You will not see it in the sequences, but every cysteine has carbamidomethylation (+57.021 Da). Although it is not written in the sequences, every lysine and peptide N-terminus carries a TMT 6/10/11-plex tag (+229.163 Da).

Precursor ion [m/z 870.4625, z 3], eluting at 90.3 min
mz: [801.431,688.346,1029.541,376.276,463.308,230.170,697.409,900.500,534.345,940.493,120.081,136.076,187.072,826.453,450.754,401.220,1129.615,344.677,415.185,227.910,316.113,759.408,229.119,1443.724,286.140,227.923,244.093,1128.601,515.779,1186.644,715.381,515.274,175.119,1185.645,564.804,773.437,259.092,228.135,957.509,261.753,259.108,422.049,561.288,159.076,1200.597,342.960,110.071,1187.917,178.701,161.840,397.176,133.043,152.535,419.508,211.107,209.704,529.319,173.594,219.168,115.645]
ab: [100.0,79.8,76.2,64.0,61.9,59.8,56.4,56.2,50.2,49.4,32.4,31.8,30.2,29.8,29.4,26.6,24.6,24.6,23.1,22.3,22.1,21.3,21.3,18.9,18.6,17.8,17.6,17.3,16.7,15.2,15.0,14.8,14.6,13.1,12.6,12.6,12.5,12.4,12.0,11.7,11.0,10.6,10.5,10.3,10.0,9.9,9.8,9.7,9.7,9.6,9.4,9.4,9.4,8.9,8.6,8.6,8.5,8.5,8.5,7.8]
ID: NSEQIVEVGEELINEYASK - 99%
Molecular formula: C108[13C]8H187N25[15N]2O40
Calculated monoisotopic mass: 2608.3638 Da
Mass error: +0.7 ppm
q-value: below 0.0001
From protein: ER membrane protein complex subunit 2 (EMC2, Q15006)
Location: 29-47
Species: Homo sapiens
Neutral mass: 2608.366 Da
Fragment matches: 801.431 is b5 | 688.346 is b4 | 1029.541 is b7 | 376.276 is y1 | 463.308 is y2 | 230.170 is whole tag | 697.409 is y4 | 900.500 is b6 | 534.345 is y3 | 940.493 is y6 | 136.076 is Imm-Y | 187.072 is int(GE) | 826.453 is y5 | 415.185 is int(EVGE) | 316.113 is int(GEE) | 229.119 is int(VE) | 1443.724 is b11 | 286.140 is int(EVG) | 244.093 is int(NE) | 1128.601 is b8 | 773.437 is a5 | 259.092 is int(EE) | 228.135 is int(IN) | 159.076 is int(AS) | 211.107 is int(VE-H2O)

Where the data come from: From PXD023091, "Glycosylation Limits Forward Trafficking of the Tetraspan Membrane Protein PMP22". The biological source of the sample is Homo sapiens. HEK293 cells transfected with myc-PMP22 variants; anti-myc co-IP from CHAPS lysates, chloroform/methanol precipitation, trypsin digestion, TMT 6-plex labelling; MudPIT LC-MS/MS on Q Exactive HF or Exploris 480, DDA HCD. Experimental condition: strain: HEK293; material: cell lysate; treatment: anti-myc co-immunoprecipitation (PMP22 bait); extract: anti-myc immunoprecipitate; method: TMT 6-plex, MudPIT LC-MS/MS. Proteins were digested with trypsin. These are HCD spectra.